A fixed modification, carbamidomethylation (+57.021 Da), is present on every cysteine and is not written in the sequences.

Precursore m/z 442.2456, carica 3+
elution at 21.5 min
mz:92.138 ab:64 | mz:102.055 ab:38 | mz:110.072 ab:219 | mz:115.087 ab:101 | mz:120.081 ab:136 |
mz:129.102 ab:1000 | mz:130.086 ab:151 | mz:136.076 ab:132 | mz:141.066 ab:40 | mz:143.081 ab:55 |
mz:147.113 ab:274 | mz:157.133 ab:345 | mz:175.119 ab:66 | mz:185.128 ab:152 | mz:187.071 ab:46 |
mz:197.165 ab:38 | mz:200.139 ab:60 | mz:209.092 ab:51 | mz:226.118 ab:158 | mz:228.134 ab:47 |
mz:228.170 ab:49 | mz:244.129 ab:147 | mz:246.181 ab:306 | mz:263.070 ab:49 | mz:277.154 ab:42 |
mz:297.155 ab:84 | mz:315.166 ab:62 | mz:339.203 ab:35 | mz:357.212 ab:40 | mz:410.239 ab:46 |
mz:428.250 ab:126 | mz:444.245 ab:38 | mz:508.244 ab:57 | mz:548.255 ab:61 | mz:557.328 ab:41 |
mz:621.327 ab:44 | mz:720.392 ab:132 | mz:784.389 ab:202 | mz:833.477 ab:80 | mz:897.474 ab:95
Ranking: {"LADKIYLM[Oxidation]DVK": "99%"}
Monoisotopic mass: 1323.7108 Da | Share of listed intensity explained: 69% | Bond coverage: 7 of 10 | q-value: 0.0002 | From protein: Dihydroorotate dehydrogenase B (NAD(+)), electron transfer subunit (RIL182_01612, C7G818) | Position in protein: 10-20 | Organism: Roseburia intestinalis | Neutral mass: 1323.715 Da | Order not shown by the fragments: L1-A2, D3-K4, M8-D9
Peak identities: y1-H2O at 129.102, a2 at 157.133, y2 at 246.181, y1 at 147.113, y6 at 784.389, b2 at 185.128, y1-NH3 at 130.086, imm Y at 136.076, y6-CH4SO at 720.392, b4 at 428.250, y7 at 897.474, y7-CH4SO at 833.477, internal-ADK at 315.166, y4 at 508.244, y2-H2O at 228.170, b4-H2O at 410.239, y5 at 621.327, y5-CH4SO at 557.328, internal-DKI at 357.212, y4-CH4SO at 444.245

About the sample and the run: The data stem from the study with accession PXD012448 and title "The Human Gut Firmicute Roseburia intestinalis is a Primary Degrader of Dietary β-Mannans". Organism(s): Roseburia intestinalis L1-82. Sample details: strain: L1-82; genome: PRJNA30005; medium: YCFA with 0.5% acetylated galactoglucomannan; time: mid-exponential phase. The proteins were cleaved with trypsin. Fragment spectra were generated by HCD and measured on Q Exactive.